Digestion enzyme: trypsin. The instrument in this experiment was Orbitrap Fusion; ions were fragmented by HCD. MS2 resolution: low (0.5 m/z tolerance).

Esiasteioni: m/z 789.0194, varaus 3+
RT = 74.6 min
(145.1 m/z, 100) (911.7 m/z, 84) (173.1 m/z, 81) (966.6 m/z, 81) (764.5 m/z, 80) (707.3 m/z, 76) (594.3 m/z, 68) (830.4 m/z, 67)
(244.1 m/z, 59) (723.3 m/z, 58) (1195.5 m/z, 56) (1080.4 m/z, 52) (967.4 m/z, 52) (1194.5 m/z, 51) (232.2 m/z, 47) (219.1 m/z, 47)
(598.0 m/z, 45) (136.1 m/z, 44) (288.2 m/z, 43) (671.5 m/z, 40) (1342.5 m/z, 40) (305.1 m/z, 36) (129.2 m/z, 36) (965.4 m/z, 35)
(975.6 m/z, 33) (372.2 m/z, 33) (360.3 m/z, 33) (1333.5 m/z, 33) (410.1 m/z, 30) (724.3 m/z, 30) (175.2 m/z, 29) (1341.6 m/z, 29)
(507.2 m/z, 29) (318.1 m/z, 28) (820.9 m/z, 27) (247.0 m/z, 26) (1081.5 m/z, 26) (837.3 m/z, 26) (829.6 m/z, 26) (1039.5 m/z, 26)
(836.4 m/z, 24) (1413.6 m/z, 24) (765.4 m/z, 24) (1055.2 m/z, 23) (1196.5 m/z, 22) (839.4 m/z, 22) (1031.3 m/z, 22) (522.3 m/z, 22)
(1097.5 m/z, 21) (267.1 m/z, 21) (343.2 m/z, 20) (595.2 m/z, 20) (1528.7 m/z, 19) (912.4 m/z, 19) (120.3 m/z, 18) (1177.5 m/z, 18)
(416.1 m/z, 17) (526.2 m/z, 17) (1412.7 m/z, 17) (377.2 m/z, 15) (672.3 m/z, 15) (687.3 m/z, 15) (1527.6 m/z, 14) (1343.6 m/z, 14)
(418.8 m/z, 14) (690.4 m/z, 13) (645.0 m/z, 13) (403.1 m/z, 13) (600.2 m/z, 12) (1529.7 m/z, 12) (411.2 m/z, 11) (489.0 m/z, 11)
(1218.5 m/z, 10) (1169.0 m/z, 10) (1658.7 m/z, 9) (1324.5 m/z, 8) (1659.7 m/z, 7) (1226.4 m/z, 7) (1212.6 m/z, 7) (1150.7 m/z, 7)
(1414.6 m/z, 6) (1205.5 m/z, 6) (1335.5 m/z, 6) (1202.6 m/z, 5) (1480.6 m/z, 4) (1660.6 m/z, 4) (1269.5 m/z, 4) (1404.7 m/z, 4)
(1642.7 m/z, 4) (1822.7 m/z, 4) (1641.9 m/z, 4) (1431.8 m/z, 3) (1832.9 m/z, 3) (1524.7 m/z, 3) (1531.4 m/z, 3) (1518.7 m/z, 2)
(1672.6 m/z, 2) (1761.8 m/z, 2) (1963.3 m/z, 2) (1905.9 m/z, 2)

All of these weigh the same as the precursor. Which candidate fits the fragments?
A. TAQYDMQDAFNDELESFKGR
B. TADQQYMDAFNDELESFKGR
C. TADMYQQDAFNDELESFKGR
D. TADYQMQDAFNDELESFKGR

The peptide is TADQQYMDAFNDELESFKGR (B). Totals of matched b and y ions: 21 for A, 28 for B, 23 for C and 23 for D.

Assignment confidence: 99%
Matched peaks: 136.1 is imm Y, 145.1 is a2+, 173.1 is b2+, 175.2 is y1+, 232.2 is y2+, 288.2 is b3+, 343.2 is y3-NH3+, 360.3 is y3+, 416.1 is b4+, 418.8 is y7++, 507.2 is y4+, 526.2 is b5-H2O+, 594.3 is y5+, 595.2 is y5+ 13C, 598.0 is y10++, 671.5 is y11++, 707.3 is b6+ or y12++, 723.3 is y6+, 724.3 is y6+ 13C, 764.5 is y13++, 820.9 is y14-H2O++, 836.4 is y7+, 911.7 is y15++, 965.4 is y8+, 966.6 is y16-H2O++, 975.6 is y16++, 1039.5 is y17++, 1080.4 is y9+, 1081.5 is y9+ 13C, 1177.5 is y10-NH3+, 1194.5 is y10+, 1324.5 is y11-NH3+, 1341.6 is y11+, 1412.7 is y12+, 1527.6 is y13+, 1642.7 is b14+, 1658.7 is y14+, 1659.7 is y14+ 13C